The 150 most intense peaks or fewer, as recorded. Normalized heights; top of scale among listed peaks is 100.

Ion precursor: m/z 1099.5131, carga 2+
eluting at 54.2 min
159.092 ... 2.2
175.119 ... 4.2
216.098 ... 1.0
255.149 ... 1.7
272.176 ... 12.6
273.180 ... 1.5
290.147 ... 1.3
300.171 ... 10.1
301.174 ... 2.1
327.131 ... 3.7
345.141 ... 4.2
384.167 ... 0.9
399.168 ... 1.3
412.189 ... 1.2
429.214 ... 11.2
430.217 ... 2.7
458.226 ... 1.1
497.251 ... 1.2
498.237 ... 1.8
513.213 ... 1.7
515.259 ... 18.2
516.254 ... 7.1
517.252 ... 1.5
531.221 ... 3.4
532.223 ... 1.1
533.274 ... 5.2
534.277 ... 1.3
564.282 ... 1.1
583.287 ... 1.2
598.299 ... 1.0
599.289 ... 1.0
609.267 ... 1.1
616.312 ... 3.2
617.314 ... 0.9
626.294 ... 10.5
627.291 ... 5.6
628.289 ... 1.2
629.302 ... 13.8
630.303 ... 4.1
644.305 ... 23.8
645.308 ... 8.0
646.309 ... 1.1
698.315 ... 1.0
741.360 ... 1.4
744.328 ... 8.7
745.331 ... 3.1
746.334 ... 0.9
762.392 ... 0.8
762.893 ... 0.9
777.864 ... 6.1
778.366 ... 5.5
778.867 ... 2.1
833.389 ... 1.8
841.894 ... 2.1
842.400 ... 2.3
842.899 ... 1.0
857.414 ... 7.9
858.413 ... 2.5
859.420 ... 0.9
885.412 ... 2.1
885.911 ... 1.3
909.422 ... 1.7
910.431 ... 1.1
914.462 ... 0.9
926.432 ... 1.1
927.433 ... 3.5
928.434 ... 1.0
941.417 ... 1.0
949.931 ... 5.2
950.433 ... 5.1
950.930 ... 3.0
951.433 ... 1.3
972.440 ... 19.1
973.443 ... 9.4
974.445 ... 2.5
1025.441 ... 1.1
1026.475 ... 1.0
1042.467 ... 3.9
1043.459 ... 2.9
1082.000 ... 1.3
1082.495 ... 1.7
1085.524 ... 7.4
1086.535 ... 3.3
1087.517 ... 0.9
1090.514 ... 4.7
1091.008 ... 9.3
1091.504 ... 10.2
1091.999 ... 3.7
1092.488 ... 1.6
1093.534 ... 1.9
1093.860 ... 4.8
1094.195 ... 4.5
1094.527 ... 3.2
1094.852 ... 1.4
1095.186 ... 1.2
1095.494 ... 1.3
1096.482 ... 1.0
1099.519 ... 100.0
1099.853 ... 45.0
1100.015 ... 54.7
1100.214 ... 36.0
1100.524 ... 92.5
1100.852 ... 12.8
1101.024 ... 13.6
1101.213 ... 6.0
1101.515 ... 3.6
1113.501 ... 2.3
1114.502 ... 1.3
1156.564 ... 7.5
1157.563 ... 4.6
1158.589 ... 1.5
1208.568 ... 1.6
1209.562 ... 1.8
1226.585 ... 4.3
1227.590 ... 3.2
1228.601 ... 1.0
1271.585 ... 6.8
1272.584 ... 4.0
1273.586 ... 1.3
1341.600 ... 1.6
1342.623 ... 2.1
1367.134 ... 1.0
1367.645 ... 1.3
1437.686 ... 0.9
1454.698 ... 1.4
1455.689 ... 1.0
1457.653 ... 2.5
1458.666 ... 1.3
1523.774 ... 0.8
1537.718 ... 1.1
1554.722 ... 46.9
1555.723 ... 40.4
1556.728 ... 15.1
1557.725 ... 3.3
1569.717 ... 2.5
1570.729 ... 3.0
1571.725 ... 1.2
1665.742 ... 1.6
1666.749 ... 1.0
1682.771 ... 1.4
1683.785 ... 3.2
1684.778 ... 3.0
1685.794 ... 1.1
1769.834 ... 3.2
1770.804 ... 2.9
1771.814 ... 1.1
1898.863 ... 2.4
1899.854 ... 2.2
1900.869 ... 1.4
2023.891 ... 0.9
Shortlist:
#1 WIESQPWDAIDLDNPQDR (prob. 99%)
Mods: none | Elemental formula: C97H140N26O33 | Theoretical neutral mass: 2197.0076 Da | Neutral mass: 2197.012 Da | Residues the ladder does not order: W1-I2, P15-Q16
What each peak is:
imm. W: 159.092
y1: 175.119
int. SQ: 216.098
a2: 272.176
a2 M+1: 273.180
y2: 290.147
b2: 300.171
b2 M+1: 301.174
int. DNP: 327.131
int. ESQ: 345.141
int. PWD: 399.168
b3: 429.214
b3 M+1: 430.217
int. IESQ: 458.226
y4-H2O: 497.251
b4-H2O: 498.237
y4: 515.259
int. PWDAI: 583.287
a5: 616.312
a5 M+1: 617.314
b5-H2O: 626.294
y5: 629.302
y5 M+1: 630.303
b5: 644.305
b5 M+1: 645.308
b5 M+2: 646.309
int. PWDAID: 698.315
b6: 741.360
y6: 744.328
y6 M+1: 745.331
y6 M+2: 746.334
y13 2+: 777.864
y13 2+ M+1: 778.366
y13 2+ M+2: 778.867
y14 2+: 841.894
y14 2+ M+1: 842.400
y14 2+ M+2: 842.899
y7: 857.414
y7 M+1: 858.413
y7 M+2: 859.420
y15 2+: 885.412
y15 2+ M+1: 885.911
b7-H2O: 909.422
b7-H2O M+1: 910.431
b7: 927.433
b7 M+1: 928.434
y16-NH3 2+: 941.417
y16 2+: 949.931
y16 2+ M+1: 950.433
y16 2+ M+2: 950.930
y16 2+ M+3: 951.433
y8: 972.440
y8 M+1: 973.443
y8 M+2: 974.445
b8-NH3: 1025.441
b8: 1042.467
y9: 1085.524
y9 M+1: 1086.535
precursor-H2O 2+: 1090.514
precursor-NH3 2+: 1091.008
precursor-NH3 2+ M+1: 1091.504
precursor-NH3 2+ M+2: 1091.999
b9-H2O: 1095.494
b9-NH3: 1096.482
precursor 2+: 1099.519
precursor 2+ M+1: 1100.015
precursor 2+ M+2: 1100.524
precursor 2+ M+3: 1101.024
b9: 1113.501
b9 M+1: 1114.502
y10: 1156.564
y10 M+1: 1157.563
b10-H2O: 1208.568
b10-NH3: 1209.562
b10: 1226.585
b10 M+1: 1227.590
b10 M+2: 1228.601
y11: 1271.585
y11 M+1: 1272.584
y11 M+2: 1273.586
b12: 1454.698
b12 M+1: 1455.689
y13: 1554.722
y13 M+1: 1555.723
y13 M+2: 1556.728
y13 M+3: 1557.725
b13: 1569.717
b13 M+1: 1570.729
b13 M+2: 1571.725
b14-H2O: 1665.742
b14-H2O M+1: 1666.749
y14: 1682.771
y16: 1898.863
y16 M+1: 1899.854
y16 M+2: 1900.869
b17: 2023.891

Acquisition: Derived from Homo sapiens. The fragments were produced by HCD.